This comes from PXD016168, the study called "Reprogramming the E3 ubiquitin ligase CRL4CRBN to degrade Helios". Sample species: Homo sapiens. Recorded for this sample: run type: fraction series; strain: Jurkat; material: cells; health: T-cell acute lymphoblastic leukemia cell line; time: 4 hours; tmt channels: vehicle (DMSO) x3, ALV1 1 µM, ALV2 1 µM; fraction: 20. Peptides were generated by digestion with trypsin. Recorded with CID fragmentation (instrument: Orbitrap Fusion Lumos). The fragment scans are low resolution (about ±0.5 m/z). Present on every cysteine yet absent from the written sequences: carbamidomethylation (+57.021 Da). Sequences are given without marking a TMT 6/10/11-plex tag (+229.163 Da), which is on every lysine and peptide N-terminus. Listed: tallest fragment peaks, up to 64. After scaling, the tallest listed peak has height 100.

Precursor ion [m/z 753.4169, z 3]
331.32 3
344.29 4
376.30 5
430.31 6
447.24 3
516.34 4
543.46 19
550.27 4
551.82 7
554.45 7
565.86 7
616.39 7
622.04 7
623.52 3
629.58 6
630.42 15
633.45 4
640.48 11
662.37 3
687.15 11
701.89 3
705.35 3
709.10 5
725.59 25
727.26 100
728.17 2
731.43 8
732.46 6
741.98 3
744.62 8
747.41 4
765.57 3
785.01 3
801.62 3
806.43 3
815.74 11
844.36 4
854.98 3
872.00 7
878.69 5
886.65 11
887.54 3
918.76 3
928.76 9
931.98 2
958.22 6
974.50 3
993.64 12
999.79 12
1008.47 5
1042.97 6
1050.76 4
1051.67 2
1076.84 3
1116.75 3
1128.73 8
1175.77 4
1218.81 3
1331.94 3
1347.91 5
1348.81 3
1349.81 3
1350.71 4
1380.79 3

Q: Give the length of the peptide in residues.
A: Number of residues: 17.

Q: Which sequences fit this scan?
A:
- NPLPNIDHELQELLIDR	secure

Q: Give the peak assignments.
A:
mz,ion
344.29,b1+
516.34,y4+
554.45,b3+
623.52,a4+
629.58,y5+
630.42,b9++
687.15,b10++
765.57,b5+
815.74,b12++
878.69,b6+
886.65,y7+
887.54,y7+ iso1
928.76,b14++
958.22,y16++
993.64,b7+
999.79,y8+
1128.73,y9+
1380.79,y11+

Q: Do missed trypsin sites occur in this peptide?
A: Count: 0.

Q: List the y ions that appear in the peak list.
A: y4, y5, y7, y8, y9, y11 and y16.

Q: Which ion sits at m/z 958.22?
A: The peak at m/z 958.22 comes from y16++, that is, the last 16 residues (PLPNIDHELQELLIDR), charge 2+.

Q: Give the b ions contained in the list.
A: b1, b3, b5, b6, b7, b9, b10, b12 and b14.